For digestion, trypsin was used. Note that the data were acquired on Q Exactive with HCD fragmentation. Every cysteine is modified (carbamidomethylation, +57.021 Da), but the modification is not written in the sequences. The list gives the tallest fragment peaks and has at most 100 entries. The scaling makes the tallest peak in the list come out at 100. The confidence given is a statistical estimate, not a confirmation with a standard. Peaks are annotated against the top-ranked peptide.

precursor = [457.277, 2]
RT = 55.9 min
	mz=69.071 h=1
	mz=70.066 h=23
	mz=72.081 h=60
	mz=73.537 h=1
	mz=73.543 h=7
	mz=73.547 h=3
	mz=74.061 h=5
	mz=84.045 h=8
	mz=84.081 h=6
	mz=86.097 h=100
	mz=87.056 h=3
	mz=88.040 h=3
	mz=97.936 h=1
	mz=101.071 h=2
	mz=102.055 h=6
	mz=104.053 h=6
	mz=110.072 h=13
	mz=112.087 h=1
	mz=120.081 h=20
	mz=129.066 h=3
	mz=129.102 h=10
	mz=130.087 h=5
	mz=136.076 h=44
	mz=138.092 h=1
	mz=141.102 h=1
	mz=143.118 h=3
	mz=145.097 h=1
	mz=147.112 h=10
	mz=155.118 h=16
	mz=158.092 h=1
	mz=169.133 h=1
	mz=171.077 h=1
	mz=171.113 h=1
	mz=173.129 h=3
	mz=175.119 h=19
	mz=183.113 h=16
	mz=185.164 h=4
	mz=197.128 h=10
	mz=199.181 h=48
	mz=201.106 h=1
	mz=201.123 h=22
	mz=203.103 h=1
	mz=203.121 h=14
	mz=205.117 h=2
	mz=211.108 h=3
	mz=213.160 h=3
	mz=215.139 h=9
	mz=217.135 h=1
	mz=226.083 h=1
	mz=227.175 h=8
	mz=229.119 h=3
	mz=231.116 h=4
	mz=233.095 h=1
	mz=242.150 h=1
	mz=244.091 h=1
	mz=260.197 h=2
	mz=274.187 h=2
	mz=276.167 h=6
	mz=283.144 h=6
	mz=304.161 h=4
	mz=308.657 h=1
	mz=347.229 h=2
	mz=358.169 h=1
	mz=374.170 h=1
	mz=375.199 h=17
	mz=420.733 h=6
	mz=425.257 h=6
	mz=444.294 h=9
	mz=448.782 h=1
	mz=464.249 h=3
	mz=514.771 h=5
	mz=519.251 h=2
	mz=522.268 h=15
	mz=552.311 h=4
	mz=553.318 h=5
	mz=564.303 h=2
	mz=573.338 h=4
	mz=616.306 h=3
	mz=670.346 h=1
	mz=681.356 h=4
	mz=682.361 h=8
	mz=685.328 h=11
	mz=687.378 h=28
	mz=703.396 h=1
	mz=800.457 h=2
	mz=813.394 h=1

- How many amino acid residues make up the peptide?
  Residues: 8.

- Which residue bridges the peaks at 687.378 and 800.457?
  Between the peaks lies a gap of 113.079, matching leucine or isoleucine (L/I), for which the residue mass is 113.084.

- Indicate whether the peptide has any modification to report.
  No, none.

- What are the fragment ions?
  72.081 -> Imm-V, 84.045 -> Imm-E-H2O, 86.097 -> Imm-L/I, 87.056 -> Imm-N, 102.055 -> Imm-E, 112.087 -> Imm-R-NH3, 158.092 -> y1-NH3, 175.119 -> y1, 199.181 -> a2, 227.175 -> b2, 274.187 -> y2, 444.294 -> y4, 573.338 -> y5, 670.346 -> y6-NH3, 687.378 -> y6, 800.457 -> y7

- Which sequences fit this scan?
  LINEGIVR
Conf.: 99%

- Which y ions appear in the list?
  y1, y2, y4, y5, y6 and y7.

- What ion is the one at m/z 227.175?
  m/z: 227.175 | Ion: b2 | Description: the first 2 residues (LI), charge 1+